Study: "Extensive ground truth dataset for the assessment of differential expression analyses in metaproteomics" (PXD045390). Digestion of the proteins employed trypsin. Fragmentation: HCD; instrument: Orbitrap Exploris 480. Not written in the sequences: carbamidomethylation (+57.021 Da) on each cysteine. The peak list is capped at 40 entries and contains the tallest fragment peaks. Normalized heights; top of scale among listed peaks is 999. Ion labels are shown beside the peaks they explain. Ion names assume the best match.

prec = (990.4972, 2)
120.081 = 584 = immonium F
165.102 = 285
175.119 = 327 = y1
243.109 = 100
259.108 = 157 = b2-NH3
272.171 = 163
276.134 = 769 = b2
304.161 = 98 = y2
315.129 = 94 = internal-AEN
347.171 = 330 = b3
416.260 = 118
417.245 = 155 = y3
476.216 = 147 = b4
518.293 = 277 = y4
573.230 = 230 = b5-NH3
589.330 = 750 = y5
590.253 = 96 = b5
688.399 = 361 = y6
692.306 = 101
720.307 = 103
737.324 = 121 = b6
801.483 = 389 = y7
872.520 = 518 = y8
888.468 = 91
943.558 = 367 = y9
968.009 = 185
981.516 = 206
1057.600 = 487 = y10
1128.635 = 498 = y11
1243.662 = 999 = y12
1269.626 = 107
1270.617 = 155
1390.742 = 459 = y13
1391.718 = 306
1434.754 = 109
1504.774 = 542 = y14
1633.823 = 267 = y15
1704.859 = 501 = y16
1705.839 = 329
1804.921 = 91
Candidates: {"FQAENFDANAALVATLER": 0.99}
Theoretical neutral mass: 1978.9749 Da | Explained intensity: 80% | Bond coverage: 16 of 17 | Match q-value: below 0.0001 | Order not shown by the fragments: F1-Q2